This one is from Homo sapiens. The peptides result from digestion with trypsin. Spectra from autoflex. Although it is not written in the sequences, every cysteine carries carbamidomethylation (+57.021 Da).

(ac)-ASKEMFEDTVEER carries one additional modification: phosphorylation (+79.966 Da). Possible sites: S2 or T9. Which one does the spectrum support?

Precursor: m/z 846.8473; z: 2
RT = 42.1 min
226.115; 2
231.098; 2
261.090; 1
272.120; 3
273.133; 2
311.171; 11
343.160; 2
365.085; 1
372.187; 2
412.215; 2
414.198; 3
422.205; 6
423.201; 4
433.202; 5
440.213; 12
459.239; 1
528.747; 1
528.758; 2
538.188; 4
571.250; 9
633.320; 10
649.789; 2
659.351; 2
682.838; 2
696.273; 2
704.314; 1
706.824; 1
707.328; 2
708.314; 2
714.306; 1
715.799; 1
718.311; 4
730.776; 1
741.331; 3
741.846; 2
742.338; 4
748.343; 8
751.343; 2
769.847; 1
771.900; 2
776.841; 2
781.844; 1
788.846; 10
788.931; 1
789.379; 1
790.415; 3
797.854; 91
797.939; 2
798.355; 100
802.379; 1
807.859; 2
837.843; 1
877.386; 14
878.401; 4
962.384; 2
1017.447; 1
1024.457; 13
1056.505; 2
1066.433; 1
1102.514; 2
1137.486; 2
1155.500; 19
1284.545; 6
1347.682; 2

The modification is located at S2, i.e. (ac)-AS(ph)KEMFEDTVEER. Ion evidence (y7+ at 877.386, y8+ at 1024.457 and y9+ at 1155.500) fits S2, not T9.

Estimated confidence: 99%
Identified fragments: 261.090 internal EM, 311.171 b3-H3PO4+, 433.202 y3+, 440.213 b4-H3PO4+, 538.188 b4+, 571.250 b5-H3PO4+, 633.320 y5+, 706.824 y11++, 707.328 y11++ 13C, 718.311 b6-H3PO4+, 741.331 y12-H3PO4++, 748.343 y6+, 797.854 precursor-H3PO4++, 798.355 precursor-H3PO4++ 13C, 837.843 precursor-H2O++, 877.386 y7+, 962.384 b8-H3PO4+, 1024.457 y8+, 1137.486 y9-H2O+, 1155.500 y9+, 1284.545 y10+